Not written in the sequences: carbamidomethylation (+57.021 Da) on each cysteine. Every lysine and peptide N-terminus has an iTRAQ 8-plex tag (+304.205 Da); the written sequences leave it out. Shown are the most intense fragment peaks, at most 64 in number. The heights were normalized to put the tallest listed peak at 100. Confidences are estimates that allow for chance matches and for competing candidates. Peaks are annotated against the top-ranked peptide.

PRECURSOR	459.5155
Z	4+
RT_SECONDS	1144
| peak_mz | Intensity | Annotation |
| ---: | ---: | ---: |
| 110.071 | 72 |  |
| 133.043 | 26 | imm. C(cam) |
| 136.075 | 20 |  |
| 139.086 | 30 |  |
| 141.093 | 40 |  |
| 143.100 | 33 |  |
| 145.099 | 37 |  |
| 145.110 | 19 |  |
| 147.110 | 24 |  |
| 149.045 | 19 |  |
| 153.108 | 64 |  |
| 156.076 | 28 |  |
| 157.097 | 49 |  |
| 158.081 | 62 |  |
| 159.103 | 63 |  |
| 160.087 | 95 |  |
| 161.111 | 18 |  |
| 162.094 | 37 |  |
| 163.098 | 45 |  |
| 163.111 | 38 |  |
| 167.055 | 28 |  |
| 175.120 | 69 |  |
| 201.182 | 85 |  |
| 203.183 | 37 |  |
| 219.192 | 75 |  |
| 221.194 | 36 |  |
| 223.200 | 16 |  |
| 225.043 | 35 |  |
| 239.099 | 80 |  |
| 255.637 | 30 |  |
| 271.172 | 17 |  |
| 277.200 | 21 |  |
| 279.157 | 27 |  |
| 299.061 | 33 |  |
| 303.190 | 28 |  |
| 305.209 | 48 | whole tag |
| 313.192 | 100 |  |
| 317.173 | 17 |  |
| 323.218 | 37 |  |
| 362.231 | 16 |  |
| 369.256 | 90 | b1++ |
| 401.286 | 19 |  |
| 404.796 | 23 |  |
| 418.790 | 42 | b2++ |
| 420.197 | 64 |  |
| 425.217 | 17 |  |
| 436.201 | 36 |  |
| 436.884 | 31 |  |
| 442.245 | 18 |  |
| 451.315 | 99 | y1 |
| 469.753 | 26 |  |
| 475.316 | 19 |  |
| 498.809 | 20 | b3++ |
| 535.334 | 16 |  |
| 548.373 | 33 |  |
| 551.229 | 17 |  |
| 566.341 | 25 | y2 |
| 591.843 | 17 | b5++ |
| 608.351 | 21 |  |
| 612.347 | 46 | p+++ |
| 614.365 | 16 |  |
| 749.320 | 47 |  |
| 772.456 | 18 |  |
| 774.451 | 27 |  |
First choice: KVCADSDK 0.90
PTMs: only the fixed ones; Explained intensity: 17%; Cleavages seen: 6 of 7; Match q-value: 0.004; Measured neutral mass: 1834.033 Da; Order taken from the database: A4-D5

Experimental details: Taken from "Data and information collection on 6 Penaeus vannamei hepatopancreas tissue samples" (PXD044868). The sample was prepared from Penaeus vannamei. Experimental condition: material: hepatopancreas; treatment: white spot syndrome virus infection; time: 12 h post infection. The protein sample was treated with trypsin for digestion. Spectrometer: Q Exactive HF.